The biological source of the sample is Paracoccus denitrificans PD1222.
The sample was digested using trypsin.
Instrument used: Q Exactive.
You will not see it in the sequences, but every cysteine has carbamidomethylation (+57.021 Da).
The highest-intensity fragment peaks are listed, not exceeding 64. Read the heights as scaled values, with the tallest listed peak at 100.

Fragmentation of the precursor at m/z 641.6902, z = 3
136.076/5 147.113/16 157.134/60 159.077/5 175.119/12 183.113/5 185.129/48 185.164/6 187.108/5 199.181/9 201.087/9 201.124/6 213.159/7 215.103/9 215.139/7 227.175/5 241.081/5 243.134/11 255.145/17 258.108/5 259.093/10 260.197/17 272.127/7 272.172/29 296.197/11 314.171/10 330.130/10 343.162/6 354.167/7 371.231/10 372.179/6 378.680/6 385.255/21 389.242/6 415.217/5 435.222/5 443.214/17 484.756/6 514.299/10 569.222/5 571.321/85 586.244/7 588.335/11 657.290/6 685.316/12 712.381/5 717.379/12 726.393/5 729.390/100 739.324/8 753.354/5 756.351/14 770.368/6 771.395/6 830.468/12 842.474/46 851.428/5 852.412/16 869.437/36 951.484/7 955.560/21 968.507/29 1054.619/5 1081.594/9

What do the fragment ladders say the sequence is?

From precursor m/z 641.6902 and charge 3+, the neutral mass comes to 1922.049 Da.

The y series is read from the C-terminus and starts from water plus a proton (19.018):
y1 175.119: +156.101 = R
y2 272.172: +97.053 = P
y3 385.255: +113.083 = L/I
y4 514.299: +129.044 = E
y5 571.321: +57.022 = G
y7 729.390: +158.069 = a gap that fits A + S, or G + T (order open)
y8 842.474: +113.084 = L/I
y9 955.560: +113.086 = L/I
y10 1054.619: +99.059 = V
Remainder from the last y ion to MH+: 868.44 = an unread stretch

From a start of one proton (1.007), the b ions read from the N-terminal end:
b2 215.103: +214.096 = a gap that fits D + V (order open)
b3 272.127: +57.024 = G
b4 343.162: +71.035 = A
b6 586.244: +243.082 = a gap that fits D + Q, or E + N, or G + W (order open)
b7 685.316: +99.072 = V
b8 756.351: +71.035 = A
b9 869.437: +113.086 = L/I
b10 968.507: +99.070 = V
b11 1081.594: +113.087 = L/I

So far the sequence reads [gap 214.096]GA[gap 243.082]VALVLL[gap 158.069]GELPR, with masses in place of the unread parts. Each L may be isoleucine.

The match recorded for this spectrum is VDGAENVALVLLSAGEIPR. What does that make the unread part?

214.096 = VD (calculated 214.095)
243.082 = EN (calculated 243.086)
158.069 = SA (calculated 158.069)
The peptide's calculated mass is 1922.047 Da.

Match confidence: very high, 99%
Matched peaks: 157.13 [int. AL-CO], 159.08 [int. SA], 175.12 [y1], 183.11 [int. LS-H2O], 185.13 [int. AL], 185.16 [int. LV-CO], 187.11 [a2], 199.18 [int. LL-CO], 201.09 [int. AE], 201.12 [int. LS], 213.16 [int. LV], 215.10 [b2], 215.14 [int. EI-CO], 227.18 [int. LL], 243.13 [int. EI], 255.15 [y2-NH3], 258.11 [int. GAE], 272.13 [b3], 272.17 [y2], 343.16 [b4], 385.26 [y3], 514.30 [y4], 569.22 [b6-NH3], 571.32 [y5], 586.24 [b6], 685.32 [b7], 729.39 [y7], 739.32 [b8-NH3], 756.35 [b8], 842.47 [y8], 851.43 [b9-H2O], 852.41 [b9-NH3], 869.44 [b9], 951.48 [b10-NH3], 955.56 [y9], 968.51 [b10], 1054.62 [y10], 1081.59 [b11]